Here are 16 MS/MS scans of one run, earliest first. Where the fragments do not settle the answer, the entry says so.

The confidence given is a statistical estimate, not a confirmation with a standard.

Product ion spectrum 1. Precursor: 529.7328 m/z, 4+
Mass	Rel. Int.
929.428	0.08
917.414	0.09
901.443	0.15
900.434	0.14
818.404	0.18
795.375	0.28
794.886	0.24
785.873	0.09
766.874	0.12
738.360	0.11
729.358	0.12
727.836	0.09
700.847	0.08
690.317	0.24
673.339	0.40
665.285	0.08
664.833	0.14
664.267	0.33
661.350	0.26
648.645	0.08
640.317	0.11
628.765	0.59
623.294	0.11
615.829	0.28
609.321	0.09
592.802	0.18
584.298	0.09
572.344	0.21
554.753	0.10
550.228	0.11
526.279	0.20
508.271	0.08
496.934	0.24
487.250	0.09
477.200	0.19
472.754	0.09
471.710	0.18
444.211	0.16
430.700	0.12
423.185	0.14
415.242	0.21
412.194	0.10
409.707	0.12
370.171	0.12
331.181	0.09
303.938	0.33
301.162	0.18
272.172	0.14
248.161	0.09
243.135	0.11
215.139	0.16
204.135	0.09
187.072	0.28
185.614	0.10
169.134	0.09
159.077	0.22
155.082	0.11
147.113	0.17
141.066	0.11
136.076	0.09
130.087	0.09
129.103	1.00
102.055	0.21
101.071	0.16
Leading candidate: KGDEDDKGPPC(+57.02)GPVNC(+57.02)NEK
Estimated confidence: good, 90%
Identified fragments:
- y1, 147.11
- y4, 550.23
- y5, 664.27
- y7 2+, 430.70
- y8, 917.41
- b8 2+, 423.19
- b9 2+, 471.71
- b12 2+, 628.77
- y1-H2O, 129.10
- y1-NH3, 130.09
- imm. E, 102.06

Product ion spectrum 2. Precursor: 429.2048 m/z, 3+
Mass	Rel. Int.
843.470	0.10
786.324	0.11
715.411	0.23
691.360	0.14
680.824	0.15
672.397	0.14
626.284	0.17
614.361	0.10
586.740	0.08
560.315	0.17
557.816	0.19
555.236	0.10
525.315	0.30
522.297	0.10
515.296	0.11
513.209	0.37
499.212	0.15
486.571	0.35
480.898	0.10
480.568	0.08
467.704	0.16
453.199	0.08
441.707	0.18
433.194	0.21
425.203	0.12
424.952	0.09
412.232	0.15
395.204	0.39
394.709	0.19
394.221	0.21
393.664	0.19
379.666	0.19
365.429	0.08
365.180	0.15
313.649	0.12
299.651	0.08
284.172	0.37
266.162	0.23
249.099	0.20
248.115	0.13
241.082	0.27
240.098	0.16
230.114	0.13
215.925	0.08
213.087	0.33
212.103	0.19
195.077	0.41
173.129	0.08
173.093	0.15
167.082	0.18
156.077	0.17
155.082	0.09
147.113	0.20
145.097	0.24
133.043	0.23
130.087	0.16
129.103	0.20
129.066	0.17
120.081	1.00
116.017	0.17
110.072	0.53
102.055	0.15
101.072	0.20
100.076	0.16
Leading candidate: ADKVNDDFYAK
Estimated confidence: tentative, 55%
Next best: KYPEAAAC(+57.02)YGR (speculative, 5%)
The evidence is split between these peptides.
Identified fragments, taking the likeliest candidate:
- y1, 147.11
- b7 2+, 379.67
- b8 2+, 453.20
- y1-H2O, 129.10
- y1-NH3, 130.09
- b6-NH3, 626.28
- b6-NH3 2+, 313.65
- imm. F, 120.08

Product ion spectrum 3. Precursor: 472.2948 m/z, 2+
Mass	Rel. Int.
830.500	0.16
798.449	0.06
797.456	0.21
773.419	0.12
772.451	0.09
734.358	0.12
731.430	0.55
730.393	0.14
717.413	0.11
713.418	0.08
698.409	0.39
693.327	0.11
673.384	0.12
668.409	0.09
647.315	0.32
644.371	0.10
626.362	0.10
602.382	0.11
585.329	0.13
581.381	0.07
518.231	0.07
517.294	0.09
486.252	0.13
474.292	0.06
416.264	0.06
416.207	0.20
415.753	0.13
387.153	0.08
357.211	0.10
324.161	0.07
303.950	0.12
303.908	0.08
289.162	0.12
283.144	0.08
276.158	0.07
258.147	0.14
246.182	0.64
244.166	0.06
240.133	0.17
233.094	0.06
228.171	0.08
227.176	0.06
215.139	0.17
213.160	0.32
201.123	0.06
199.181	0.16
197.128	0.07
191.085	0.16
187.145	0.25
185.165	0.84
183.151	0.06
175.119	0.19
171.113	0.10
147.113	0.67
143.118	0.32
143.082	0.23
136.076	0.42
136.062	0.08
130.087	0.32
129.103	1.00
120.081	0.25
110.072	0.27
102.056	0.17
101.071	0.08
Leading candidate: LVEKLDVK
Estimated confidence: firm, 99%
Identified fragments:
- y1, 147.11
- y2, 246.18
- y4, 474.29
- y5, 602.38
- y6, 731.43
- y7, 830.50
- y7 2+, 415.75
- b2, 213.16
- b6, 698.41
- y1-H2O, 129.10
- y1-NH3, 130.09
- y2-H2O, 228.17
- y6-H2O, 713.42
- y6-H2O 2+, 357.21
- a2, 185.17
- imm. E, 102.06

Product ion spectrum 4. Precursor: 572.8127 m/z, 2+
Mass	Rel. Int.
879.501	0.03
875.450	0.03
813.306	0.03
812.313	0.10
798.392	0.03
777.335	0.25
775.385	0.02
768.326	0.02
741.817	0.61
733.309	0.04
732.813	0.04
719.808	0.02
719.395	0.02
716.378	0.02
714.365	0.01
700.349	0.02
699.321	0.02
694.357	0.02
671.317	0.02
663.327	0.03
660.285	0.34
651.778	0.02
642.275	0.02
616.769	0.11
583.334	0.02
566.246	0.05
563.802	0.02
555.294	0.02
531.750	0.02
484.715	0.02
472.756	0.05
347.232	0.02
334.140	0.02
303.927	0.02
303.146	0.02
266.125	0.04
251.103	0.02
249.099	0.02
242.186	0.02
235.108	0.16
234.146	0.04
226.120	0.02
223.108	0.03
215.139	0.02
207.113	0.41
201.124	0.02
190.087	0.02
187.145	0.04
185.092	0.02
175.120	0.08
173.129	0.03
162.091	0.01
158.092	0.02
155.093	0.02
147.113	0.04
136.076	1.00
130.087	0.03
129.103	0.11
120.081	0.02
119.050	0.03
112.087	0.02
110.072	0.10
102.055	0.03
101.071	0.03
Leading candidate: HQSFGAAVLSK
Estimated confidence: good, 90%
Identified fragments:
- y1, 147.11
- y2, 234.15
- y3, 347.23
- y9, 879.50
- b2, 266.13
- b7, 699.32
- b8, 798.39
- y1-H2O, 129.10
- y1-NH3, 130.09
- b2-NH3, 249.10
- precursor-H2O 2+, 563.80
- imm. Q, 101.07
- imm. H, 110.07
- imm. F, 120.08

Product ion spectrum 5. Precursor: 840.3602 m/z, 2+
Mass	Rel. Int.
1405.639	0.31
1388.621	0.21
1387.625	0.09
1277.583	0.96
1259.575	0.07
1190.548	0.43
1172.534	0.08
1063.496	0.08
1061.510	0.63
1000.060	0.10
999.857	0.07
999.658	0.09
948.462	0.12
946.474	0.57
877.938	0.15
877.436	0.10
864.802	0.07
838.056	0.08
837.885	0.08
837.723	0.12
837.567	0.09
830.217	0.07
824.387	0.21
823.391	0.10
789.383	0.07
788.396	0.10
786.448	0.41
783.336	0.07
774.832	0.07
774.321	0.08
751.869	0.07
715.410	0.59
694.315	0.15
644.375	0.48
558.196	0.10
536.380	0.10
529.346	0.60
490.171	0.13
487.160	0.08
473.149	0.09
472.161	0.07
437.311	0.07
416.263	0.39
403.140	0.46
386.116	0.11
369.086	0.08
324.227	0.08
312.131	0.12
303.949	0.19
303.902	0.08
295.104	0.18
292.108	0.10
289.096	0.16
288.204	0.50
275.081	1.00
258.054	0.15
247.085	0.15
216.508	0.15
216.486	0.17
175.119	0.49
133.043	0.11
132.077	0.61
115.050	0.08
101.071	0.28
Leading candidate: NC(+57.02)QSEDC(+57.02)AADLQLR
Estimated confidence: firm, 99%
Identified fragments:
- y1, 175.12
- y2, 288.20
- y3, 416.26
- y4, 529.35
- y5, 644.38
- y6, 715.41
- y7, 786.45
- y8, 946.47
- y9, 1061.51
- y10, 1190.55
- y11, 1277.58
- y12, 1405.64
- y13 2+, 783.34
- b2, 275.08
- b3, 403.14
- b4, 490.17
- y10-H2O, 1172.53
- y11-H2O, 1259.58
- y12-H2O, 1387.63
- y12-NH3, 1388.62
- y12-H2O 2+, 694.32
- y13-NH3 2+, 774.83
- b2-NH3, 258.05
- b3-NH3, 386.12
- b4-H2O, 472.16
- b4-NH3, 473.15
- a2, 247.09
- internal C(+57.02)Q, 289.10
- imm. Q, 101.07
- imm. C(cam), 133.04

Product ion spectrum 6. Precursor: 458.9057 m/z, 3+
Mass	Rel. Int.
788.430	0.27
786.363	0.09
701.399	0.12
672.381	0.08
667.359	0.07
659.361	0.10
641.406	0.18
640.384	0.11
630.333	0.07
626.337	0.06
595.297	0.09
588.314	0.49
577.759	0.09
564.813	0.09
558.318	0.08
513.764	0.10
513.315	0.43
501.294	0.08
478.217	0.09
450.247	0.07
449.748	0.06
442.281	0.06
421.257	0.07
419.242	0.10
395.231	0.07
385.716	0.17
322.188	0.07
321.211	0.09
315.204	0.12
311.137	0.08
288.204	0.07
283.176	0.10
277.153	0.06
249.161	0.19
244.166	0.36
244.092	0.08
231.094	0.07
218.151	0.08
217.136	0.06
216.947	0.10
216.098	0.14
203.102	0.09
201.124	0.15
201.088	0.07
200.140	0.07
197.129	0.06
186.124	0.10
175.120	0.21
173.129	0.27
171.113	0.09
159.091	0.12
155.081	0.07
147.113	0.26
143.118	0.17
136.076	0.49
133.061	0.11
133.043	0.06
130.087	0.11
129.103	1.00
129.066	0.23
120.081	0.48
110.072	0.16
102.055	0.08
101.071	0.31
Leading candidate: GKYGFYTHVFR
Estimated confidence: firm, 99%
Identified fragments:
- y1, 175.12
- y2, 322.19
- y3, 421.26
- y4, 558.32
- y5, 659.36
- y8 2+, 513.76
- y9 2+, 595.30
- b2, 186.12
- imm. H, 110.07
- imm. F, 120.08
- imm. Y, 136.08

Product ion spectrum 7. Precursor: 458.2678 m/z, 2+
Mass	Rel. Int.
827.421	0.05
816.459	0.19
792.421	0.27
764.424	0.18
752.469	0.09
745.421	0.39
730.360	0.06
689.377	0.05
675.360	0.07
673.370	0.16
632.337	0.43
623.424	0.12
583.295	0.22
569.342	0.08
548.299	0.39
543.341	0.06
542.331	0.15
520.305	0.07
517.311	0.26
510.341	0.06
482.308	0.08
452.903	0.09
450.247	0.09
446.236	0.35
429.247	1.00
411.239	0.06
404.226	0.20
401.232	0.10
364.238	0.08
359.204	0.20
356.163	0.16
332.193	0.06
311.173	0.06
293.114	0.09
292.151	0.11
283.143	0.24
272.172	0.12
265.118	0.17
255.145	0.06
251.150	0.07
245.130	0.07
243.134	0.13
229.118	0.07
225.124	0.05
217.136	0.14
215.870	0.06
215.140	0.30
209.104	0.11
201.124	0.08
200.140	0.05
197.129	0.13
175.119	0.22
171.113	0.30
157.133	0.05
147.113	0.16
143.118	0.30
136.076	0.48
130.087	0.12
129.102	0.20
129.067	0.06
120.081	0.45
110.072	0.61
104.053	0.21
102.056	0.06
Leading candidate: VALDLGTAR
Estimated confidence: firm, 99%
Identified fragments:
- y1, 175.12
- y4, 404.23
- y5, 517.31
- y6, 632.34
- y7, 745.42
- y8, 816.46
- b2, 171.11
- a2, 143.12
Likely interfering peptide: RPFFPFHSPSR, 3+, precursor 458.91. Ions: y3 359.20, b3 401.23, y4 446.24, b4 548.30, y5 583.30, y6 730.36, b6 792.42, y7 827.42

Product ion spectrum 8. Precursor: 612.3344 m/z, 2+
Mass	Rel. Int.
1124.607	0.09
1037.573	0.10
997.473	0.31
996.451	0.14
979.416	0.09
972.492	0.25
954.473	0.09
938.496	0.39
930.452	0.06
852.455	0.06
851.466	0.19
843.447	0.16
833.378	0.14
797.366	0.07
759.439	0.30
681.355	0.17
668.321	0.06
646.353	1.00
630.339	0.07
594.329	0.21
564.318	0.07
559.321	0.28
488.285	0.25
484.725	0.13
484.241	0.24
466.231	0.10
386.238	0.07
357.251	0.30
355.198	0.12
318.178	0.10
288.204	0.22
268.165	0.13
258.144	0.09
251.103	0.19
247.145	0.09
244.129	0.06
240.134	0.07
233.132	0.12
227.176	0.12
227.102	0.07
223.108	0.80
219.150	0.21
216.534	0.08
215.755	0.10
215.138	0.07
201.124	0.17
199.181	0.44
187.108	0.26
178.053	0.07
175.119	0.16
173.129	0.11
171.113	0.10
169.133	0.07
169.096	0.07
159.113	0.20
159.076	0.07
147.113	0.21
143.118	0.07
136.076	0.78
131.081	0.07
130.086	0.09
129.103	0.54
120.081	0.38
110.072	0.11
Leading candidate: VSVSGISYLGNK
Estimated confidence: firm, 99%
Identified fragments:
- y1, 147.11
- y3, 318.18
- y5, 594.33
- y6, 681.36
- y8, 851.47
- y9, 938.50
- y10, 1037.57
- y11, 1124.61
- b2, 187.11
- b7, 630.34
- y1-H2O, 129.10
- y1-NH3, 130.09
- y2-NH3, 244.13
- b2-H2O, 169.10
- b3-H2O, 268.17
- b4-H2O, 355.20
- a2, 159.11
- internal SGI-H2O, 240.13
- internal SGI, 258.14
- imm. Y, 136.08

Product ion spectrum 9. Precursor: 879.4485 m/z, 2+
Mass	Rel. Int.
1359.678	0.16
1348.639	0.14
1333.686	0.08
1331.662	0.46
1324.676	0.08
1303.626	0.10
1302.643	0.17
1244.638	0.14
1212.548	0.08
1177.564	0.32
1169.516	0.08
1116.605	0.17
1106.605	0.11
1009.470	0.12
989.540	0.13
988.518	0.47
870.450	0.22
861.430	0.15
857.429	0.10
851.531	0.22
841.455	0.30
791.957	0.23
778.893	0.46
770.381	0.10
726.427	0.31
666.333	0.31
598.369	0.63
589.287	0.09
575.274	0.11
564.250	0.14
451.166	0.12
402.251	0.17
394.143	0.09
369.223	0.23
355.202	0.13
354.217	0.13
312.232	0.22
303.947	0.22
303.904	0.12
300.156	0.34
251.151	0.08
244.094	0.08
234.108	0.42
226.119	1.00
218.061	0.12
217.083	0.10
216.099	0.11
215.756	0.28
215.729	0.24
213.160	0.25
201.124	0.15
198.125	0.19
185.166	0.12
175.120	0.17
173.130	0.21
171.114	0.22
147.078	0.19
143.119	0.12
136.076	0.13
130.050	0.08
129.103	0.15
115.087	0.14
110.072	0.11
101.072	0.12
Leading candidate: AVEVDQQFDGAPVQVR
Estimated confidence: firm, 99%
Identified fragments:
- y1, 175.12
- y3, 402.25
- y5, 598.37
- y7, 726.43
- y8, 841.46
- y9, 988.52
- y11, 1244.64
- y12, 1359.68
- b2, 171.11
- b3, 300.16
- b7, 770.38
- a2, 143.12
- precursor-H2O 2+, 870.45
- internal GAP, 226.12
- internal DGA, 244.09
- imm. Q, 101.07

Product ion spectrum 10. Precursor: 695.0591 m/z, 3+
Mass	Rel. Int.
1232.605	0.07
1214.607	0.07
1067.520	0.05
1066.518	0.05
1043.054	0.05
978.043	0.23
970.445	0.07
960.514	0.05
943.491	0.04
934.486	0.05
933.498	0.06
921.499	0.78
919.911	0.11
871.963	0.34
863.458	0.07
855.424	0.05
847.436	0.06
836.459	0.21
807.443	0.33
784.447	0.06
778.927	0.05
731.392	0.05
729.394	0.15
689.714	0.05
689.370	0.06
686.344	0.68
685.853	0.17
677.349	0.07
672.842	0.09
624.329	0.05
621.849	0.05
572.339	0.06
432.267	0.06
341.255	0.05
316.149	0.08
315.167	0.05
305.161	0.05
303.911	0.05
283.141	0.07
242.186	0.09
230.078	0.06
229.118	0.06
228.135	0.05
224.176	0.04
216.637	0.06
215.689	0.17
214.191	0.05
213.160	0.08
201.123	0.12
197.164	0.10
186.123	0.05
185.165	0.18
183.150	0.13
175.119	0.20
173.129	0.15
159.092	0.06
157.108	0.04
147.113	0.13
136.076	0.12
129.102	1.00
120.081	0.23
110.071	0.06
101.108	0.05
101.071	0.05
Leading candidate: KIVEGVSQPIWLVSDTRR
Estimated confidence: firm, 99%
Identified fragments:
- y1, 175.12
- y3, 432.27
- y3 2+, 216.64
- y10 2+, 621.85
- y12 2+, 729.39
- y13 2+, 778.93
- y14 2+, 807.44
- y15 2+, 871.96
- y16 2+, 921.50
- y17 2+, 978.04
- b2, 242.19
- b3, 341.26
- y1-H2O, 157.11
- y15-NH3 2+, 863.46
- b2-H2O, 224.18
- a1, 101.11
- a2, 214.19
- internal VSQ, 315.17
- imm. Q, 101.07
- imm. W, 159.09

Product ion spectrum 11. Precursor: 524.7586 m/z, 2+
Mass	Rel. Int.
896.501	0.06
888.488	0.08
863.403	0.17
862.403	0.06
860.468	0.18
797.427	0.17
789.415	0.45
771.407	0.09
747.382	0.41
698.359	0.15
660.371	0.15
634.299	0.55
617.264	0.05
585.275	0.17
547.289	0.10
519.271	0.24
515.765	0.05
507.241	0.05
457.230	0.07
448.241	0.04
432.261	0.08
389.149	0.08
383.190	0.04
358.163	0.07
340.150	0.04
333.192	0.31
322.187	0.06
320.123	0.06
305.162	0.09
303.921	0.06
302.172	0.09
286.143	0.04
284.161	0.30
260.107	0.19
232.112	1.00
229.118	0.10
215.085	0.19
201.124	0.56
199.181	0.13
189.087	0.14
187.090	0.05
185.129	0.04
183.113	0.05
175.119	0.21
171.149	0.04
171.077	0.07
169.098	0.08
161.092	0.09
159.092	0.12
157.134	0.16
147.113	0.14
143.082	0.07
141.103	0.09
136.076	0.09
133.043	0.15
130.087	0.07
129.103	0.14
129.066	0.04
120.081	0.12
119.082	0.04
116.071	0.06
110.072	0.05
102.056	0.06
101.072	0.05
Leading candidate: C(+57.02)VELDVWK
Estimated confidence: firm, 99%
Identified fragments:
- y1, 147.11
- y2, 333.19
- y3, 432.26
- y4, 547.29
- y5, 660.37
- y6, 789.42
- y7, 888.49
- b2, 260.11
- b3, 389.15
- b5, 617.26
- y1-H2O, 129.10
- y1-NH3, 130.09
- y6-H2O, 771.41
- a1, 133.04
- a2, 232.11
- internal ELD-H2O, 340.15
- internal ELD, 358.16
- internal VELD, 457.23
- imm. E, 102.06
- imm. W, 159.09
Likely interfering peptide: STLIDALC(+57.02)R, 2+, precursor 524.78. Ions: y1 175.12, b2 189.09, b3 302.17, y4 519.27, y5 634.30, y6 747.38, y7 860.47

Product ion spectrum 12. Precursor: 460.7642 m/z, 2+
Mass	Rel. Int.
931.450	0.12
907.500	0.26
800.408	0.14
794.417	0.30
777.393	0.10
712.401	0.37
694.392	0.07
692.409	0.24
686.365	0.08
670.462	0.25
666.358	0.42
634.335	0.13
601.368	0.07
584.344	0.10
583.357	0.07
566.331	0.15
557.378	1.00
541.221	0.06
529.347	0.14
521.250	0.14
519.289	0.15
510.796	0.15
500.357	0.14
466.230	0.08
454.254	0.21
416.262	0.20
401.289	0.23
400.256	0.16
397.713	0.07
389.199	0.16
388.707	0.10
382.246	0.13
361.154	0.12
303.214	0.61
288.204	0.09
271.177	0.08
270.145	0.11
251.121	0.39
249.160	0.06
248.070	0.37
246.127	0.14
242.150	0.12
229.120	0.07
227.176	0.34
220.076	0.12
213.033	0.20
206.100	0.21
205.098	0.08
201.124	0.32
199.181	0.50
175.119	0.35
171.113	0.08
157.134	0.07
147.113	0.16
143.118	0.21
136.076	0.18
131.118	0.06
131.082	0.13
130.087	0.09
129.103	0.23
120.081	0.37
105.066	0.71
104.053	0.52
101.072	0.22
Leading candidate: DIYLGALR
Estimated confidence: good, 90%
Identified fragments:
- y1, 175.12
- y2, 288.20
- y4, 416.26
- y5, 529.35
- y6, 692.41
- b2, 229.12
- y2-NH3, 271.18
- a2, 201.12
- imm. Y, 136.08
Likely interfering peptide: SC(+57.02)LLLQFTDKR, 3+, precursor 460.92. Ions: b2 248.07, y2 303.21, b3 361.15, y4 519.29, y5 666.36, y6 794.42, y7 907.50

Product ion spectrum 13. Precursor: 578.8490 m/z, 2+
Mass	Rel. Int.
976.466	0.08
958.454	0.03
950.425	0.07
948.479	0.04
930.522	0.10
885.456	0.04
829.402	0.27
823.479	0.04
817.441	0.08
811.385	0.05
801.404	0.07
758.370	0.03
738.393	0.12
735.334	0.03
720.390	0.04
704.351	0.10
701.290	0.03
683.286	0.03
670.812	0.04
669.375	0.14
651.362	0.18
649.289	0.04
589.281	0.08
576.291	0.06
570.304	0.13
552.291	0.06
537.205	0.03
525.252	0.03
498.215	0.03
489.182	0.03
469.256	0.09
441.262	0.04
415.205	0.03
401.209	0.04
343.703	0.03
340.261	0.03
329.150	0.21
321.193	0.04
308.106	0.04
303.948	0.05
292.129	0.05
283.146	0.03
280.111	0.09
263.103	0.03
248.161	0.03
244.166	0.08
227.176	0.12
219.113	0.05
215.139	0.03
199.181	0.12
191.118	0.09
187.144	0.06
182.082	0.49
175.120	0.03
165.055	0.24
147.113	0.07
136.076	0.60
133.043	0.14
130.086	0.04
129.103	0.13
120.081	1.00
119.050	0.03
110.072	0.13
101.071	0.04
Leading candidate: LLLLQAC(+57.02)GLR
Estimated confidence: good, 90%
Identified fragments:
- y1, 175.12
- y5, 576.29
- y6, 704.35
- y7, 817.44
- y8, 930.52
- b2, 227.18
- b3, 340.26
- a2, 199.18
- imm. Q, 101.07
- imm. C(cam), 133.04
Likely interfering peptide: AFLHTVC(+57.02)FY, 2+, precursor 579.28. Ions: y1 182.08, b2 219.11, y2 329.15, b4 469.26, y3 489.18, b5 570.30, b6 669.38, b7 829.40

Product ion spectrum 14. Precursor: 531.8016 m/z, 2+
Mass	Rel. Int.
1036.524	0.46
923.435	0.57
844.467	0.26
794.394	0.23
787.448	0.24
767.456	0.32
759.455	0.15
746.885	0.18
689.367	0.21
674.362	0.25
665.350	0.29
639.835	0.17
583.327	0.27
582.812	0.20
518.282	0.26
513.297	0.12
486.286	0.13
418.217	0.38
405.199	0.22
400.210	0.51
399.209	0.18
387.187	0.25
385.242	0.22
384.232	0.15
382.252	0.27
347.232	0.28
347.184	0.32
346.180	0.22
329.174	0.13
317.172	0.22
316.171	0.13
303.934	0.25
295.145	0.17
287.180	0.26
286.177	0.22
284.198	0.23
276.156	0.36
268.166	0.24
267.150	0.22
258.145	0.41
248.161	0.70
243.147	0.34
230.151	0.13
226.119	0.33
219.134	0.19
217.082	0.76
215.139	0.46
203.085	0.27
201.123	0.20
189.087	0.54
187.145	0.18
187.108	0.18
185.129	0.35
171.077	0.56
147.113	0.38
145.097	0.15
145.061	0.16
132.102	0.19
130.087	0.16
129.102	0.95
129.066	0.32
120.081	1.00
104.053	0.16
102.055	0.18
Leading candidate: IRFGEALGSL
Estimated confidence: fair, 80%
Identified fragments:
- y1, 132.10
- y2, 219.13
- y3, 276.16
- b6, 674.36
- b7, 787.45
- b8, 844.47
- y2-H2O, 201.12
- y3-H2O, 258.15
- b6-NH3 2+, 329.17
- a7, 759.46
- imm. E, 102.06
- imm. F, 120.08
Likely interfering peptide: TDVNKIEEFLEEK, 3+, precursor 531.94. Ions: y1 147.11, b2 217.08, y3 405.20, y4 518.28, y5 665.35, y6 794.39, y7 923.44, y8 1036.52

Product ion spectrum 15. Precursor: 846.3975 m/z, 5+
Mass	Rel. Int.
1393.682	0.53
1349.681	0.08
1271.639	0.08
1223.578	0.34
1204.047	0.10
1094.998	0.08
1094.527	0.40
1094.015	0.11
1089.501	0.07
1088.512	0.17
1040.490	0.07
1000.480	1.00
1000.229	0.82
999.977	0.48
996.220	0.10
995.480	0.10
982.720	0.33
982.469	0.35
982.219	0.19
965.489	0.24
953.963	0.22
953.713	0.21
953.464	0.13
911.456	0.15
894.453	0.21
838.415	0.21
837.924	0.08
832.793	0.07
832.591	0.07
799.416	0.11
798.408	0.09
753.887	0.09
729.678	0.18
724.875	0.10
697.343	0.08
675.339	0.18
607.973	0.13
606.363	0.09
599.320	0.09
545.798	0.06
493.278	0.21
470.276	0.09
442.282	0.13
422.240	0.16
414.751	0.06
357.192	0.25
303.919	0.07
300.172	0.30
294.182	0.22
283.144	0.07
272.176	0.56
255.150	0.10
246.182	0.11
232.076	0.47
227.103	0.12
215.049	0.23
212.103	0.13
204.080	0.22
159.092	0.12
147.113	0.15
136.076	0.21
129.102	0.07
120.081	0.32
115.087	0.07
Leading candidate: AC(+57.02)ADGGANHLYDLTEGERESFLPEFVSGDFDSIRPEVK
Estimated confidence: tentative, 60%
Identified fragments:
- y1, 147.11
- y2, 246.18
- y7 2+, 414.75
- y9 2+, 545.80
- y12, 1349.68
- y12 2+, 675.34
- y13 2+, 724.88
- y14 2+, 798.41
- y16 2+, 911.46
- y16 3+, 607.97
- b2, 232.08
- b22 2+, 1204.05
- y1-H2O, 129.10
- a2, 204.08
- imm. F, 120.08
- imm. Y, 136.08
Likely interfering peptide: WLGLEEAC(+57.02)QLAQFK, 2+, precursor 846.93. Ions: y2 294.18, b2 300.17, b3 357.19, y3 422.24, b4 470.28, y4 493.28, b5 599.32, y5 606.36, y7 894.45, y8 965.49, y9 1094.53, y10 1223.58, y12 1393.68

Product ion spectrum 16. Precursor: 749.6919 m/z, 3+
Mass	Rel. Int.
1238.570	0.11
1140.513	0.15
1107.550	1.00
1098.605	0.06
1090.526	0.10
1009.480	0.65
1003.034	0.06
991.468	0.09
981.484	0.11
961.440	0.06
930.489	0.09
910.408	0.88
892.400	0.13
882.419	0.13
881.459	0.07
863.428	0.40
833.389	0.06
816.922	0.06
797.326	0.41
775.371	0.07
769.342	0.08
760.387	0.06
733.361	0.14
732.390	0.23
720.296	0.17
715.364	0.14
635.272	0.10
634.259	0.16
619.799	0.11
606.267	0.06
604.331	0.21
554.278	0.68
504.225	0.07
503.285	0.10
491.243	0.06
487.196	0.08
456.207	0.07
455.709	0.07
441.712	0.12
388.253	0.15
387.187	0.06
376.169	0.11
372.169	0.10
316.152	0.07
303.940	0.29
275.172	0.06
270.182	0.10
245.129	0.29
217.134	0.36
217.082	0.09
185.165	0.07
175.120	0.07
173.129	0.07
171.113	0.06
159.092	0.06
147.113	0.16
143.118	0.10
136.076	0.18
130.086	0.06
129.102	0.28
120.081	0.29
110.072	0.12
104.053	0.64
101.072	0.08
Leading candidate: SFHDFYLVMPFMQTDLQK
Estimated confidence: firm, 99%
Identified fragments:
- y1, 147.11
- y2, 275.17
- y3, 388.25
- y4, 503.29
- y5, 604.33
- y6, 732.39
- y7, 863.43
- y9, 1107.55
- y9 2+, 554.28
- y10 2+, 619.80
- b3, 372.17
- b4, 487.20
- b5, 634.26
- b6, 797.33
- b7, 910.41
- b7 2+, 455.71
- b8, 1009.48
- b9, 1140.51
- y1-H2O, 129.10
- y1-NH3, 130.09
- y6-NH3, 715.36
- y9-NH3, 1090.53
- b7-H2O, 892.40
- b8-H2O, 991.47
- a5, 606.27
- a7, 882.42
- a8, 981.48
- internal TD, 217.08
- internal PF-CO, 217.13
- internal PF, 245.13
- internal MPF, 376.17
- internal PFMQ, 504.23
- imm. Q, 101.07
- imm. M, 104.05
- imm. H, 110.07
- imm. F, 120.08
- imm. Y, 136.08
- b7 2+ iso1, 456.21

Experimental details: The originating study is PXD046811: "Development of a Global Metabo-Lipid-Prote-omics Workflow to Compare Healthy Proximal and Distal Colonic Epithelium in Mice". In terms of species, the sample is from Mus musculus. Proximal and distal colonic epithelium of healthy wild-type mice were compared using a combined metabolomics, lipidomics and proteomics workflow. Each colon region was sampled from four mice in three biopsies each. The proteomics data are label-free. Protein cleavage by trypsin. Spectra were acquired by HCD fragmentation; the instrument was Q Exactive HF-X.